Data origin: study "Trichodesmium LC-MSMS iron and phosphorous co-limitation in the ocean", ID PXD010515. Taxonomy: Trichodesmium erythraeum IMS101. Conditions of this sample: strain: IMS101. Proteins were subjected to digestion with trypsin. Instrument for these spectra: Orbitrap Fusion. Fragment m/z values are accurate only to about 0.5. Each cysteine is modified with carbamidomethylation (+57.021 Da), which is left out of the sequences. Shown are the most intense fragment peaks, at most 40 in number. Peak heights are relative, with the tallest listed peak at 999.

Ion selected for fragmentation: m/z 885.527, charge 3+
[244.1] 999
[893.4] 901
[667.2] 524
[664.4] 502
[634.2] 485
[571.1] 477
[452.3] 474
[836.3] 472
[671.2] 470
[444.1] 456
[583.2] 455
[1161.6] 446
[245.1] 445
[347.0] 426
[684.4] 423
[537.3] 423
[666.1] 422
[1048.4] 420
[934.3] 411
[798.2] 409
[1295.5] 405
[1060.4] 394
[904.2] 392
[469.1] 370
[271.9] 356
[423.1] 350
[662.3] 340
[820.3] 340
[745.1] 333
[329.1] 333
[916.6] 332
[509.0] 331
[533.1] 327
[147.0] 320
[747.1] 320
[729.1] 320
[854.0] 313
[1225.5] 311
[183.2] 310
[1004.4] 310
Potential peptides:
#1 LGLAQTVPIPGLLSLQQNFPIPIPK - tentative
Precursor neutral mass: 2653.559 Da
What each peak is: y1 = 147.0, y2 = 244.1, y6 = 664.4, b9 = 893.4